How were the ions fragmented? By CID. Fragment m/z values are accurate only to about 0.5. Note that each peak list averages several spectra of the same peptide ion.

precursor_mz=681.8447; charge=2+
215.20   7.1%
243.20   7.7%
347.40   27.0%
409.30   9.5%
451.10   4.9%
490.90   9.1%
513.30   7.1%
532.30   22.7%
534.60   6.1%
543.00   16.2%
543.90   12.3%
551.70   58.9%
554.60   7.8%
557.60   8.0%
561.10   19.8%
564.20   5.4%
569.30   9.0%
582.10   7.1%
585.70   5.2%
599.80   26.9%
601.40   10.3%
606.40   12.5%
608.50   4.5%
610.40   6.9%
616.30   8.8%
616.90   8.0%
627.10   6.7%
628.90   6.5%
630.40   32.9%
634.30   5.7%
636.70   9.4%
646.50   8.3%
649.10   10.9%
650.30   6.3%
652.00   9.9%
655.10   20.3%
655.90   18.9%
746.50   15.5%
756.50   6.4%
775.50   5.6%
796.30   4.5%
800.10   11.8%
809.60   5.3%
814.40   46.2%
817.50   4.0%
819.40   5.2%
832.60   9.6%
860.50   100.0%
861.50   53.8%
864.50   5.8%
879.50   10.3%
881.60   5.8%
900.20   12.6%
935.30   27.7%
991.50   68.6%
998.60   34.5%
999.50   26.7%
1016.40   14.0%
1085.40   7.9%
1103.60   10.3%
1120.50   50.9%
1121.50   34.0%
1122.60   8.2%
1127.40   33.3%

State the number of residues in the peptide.
It has 12 residues.

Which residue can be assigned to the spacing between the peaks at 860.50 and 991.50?
The residue matching the gap of 131.00 is methionine (M), residue mass 131.04.

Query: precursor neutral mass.
The value is 1361.675 Da, the product of (m/z − 1.00728) and 2.

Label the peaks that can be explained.
| m/z | ion |
|---|---|
| 347.40 | y3 +SLK |
| 630.40 | y6 +VIA |
| 860.50 | y8 +DD |
| 991.50 | y9 +M |
| 1120.50 | y10 +E |
| 561.10 | y10++ |
| 1016.40 | b9 |
| 513.30 | y5-H2O |
| 814.40 | b7-H2O |
| 1085.40 | b10-H2O |
| 215.20 | a2 |
| 1103.60 | b10 or y10-NH3 |
| 861.50 | y8 isotope |
| 1121.50 | y10 isotope |

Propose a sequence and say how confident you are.
ELEMDDVIASLK [confident, 99%]

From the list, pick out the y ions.
y3, y6, y8, y9 and y10.

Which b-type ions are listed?
b9.

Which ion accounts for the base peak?
m/z: 860.50 | Ion: y8 | Description: the last 8 residues (DDVIASLK), charge 1+

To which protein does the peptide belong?
HTH-type transcriptional regulator SgrR (sgrR, P33595), residues 195 to 206.